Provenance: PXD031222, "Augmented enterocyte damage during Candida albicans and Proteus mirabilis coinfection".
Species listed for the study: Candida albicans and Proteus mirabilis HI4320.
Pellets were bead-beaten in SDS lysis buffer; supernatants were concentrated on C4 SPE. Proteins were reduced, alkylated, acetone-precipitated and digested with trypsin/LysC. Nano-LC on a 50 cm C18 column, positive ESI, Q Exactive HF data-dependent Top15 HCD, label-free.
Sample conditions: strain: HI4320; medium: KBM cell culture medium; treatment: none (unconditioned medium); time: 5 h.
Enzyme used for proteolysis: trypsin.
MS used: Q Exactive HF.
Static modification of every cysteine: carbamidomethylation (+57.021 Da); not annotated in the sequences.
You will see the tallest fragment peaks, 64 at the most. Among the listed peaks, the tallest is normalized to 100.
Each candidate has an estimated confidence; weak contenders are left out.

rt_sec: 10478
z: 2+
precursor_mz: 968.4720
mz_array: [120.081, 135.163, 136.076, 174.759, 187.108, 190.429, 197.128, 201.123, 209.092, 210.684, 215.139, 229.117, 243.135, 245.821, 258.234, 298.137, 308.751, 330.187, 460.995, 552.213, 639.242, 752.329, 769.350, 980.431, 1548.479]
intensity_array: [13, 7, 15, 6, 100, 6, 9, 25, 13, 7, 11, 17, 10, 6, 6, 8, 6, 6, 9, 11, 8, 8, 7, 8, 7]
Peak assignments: [(187.108, "y2"), (229.117, "b2"), (639.242, "b5"), (752.329, "b6"), (980.431, "b8"), (298.137, "b3-H2O"), (201.123, "a2"), (215.139, "internal LE-CO"), (243.135, "internal LE"), (552.213, "internal CYLD"), (136.076, "Imm-Y")]
Candidate sequences:
  DLSCYLDLSQLEIAQPA | high, 90%
Modifications: only the fixed ones | Elemental formula: C84H134N20O30S | Share of listed intensity explained: 67% | Bonds covered: 5 of 16 | From protein: ATP-dependent dethiobiotin synthetase BioD (bioD_2, A0A0J1CFJ2) | Location: 207-223 | Observed mass: 1934.929 Da | Residues the ladder does not order: D1-L2, S3-Y5, D7-L8, S9-Q15, P16-A17